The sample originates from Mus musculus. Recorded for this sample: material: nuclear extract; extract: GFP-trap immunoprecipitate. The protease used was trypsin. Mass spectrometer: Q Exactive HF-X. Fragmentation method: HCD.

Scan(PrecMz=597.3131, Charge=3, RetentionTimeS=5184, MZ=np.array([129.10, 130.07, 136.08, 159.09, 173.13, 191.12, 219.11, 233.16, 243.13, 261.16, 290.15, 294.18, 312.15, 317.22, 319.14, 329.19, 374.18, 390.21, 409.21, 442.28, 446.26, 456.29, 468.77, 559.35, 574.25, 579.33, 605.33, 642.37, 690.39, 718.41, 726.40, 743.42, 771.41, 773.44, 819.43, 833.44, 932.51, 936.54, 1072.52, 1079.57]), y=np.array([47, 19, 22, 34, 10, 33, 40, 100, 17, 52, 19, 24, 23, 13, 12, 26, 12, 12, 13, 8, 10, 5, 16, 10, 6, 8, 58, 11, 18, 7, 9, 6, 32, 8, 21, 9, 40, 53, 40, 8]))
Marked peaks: y2 at 294.18, y3 at 409.21, y5 at 605.33, y6 at 718.41, y7 at 833.44, b4 at 456.29, b5 at 642.37, b6 at 771.41, b8 at 1072.52, y1-H2O at 129.10, a2 at 173.13, a6 at 743.42, int PVD at 312.15, immonium W at 159.09
Ranked matches:
* SLRVWEWDIPVDFK - near certain
Modifications: none | Precursor mass error: -1.4 ppm | Bonds covered: 8 of 13 | Protein: Pre-mRNA-processing factor 17 (Cdc40, Q9DC48) | Protein positions: 441-454 | Taxon: Mus musculus | Order not fixed by the main ion series: S1-V4, P10-V11, F13-K14
Probable second peptide in the scan: LFLEMLEAKV, charge 2, m/z 596.84; its peaks: b2 at 261.16, y3 at 317.22, y4 at 446.26, y5 at 559.35, y6 at 690.39, y7 at 819.43, y8 at 932.51